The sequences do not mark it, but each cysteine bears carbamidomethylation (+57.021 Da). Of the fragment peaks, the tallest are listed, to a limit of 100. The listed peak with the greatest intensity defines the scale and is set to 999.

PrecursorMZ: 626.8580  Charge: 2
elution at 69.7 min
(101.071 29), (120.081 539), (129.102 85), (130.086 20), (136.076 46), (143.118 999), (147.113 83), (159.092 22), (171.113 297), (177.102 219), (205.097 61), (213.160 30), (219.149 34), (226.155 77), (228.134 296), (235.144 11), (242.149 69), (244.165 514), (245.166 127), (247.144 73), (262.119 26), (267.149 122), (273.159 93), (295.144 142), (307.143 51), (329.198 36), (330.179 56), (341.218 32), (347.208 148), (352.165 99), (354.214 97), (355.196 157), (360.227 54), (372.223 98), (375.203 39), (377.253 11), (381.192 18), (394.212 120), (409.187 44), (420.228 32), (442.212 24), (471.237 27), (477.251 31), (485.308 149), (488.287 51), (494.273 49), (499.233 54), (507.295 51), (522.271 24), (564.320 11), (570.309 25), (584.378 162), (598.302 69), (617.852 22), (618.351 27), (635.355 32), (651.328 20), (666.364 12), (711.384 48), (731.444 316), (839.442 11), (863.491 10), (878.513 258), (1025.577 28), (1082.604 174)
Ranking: {"GIGFFFVLQPK": 0.99}
PTMs: none; Molecular formula: C64H93N13O13; Intensity explained: 89%; Bond coverage: 9 of 10; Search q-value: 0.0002; Protein's organism: Felis catus; Measured neutral mass: 1251.701 Da; Stretches of unproven order: G1-I2
Interpreted peaks:
m/z 147.113: y1
m/z 244.165: y2
m/z 372.223: y3
m/z 485.308: y4
m/z 584.378: y5
m/z 731.444: y6
m/z 878.513: y7
m/z 1025.577: y8
m/z 1082.604: y9
m/z 171.113: b2
m/z 228.134: b3
m/z 375.203: b4
m/z 522.271: b5
m/z 129.102: y1-H2O
m/z 130.086: y1-NH3
m/z 226.155: y2-H2O
m/z 354.214: y3-H2O
m/z 355.196: y3-NH3
m/z 651.328: b6-H2O
m/z 143.118: a2
m/z 347.208: a4
m/z 494.273: a5
m/z 617.852: precursor-H2O(2+)
m/z 618.351: precursor-NH3(2+)
m/z 177.102: int. GF-CO
m/z 205.097: int. GF
m/z 213.160: int. VL
m/z 219.149: int. FV-CO
m/z 242.149: int. LQ
m/z 247.144: int. FV
m/z 267.149: int. FF-CO
m/z 295.144: int. FF
m/z 341.218: int. VLQ
m/z 352.165: int. GFF
m/z 360.227: int. FVL
m/z 394.212: int. FFV
m/z 442.212: int. FFF
m/z 488.287: int. FVLQ
m/z 499.233: int. GFFF
m/z 507.295: int. FFVL
m/z 101.071: immonium Q
m/z 120.081: immonium F
m/z 245.166: y2 13C

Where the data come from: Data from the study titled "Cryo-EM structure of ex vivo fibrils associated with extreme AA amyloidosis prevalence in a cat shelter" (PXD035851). The sample analysed here came from Felis catus. Recorded for this sample: strain: domestic short hair; material: kidney; health: AA amyloidosis with renal failure; setting: animal shelter. Protease used: trypsin. Spectra were recorded on Q Exactive using HCD fragmentation.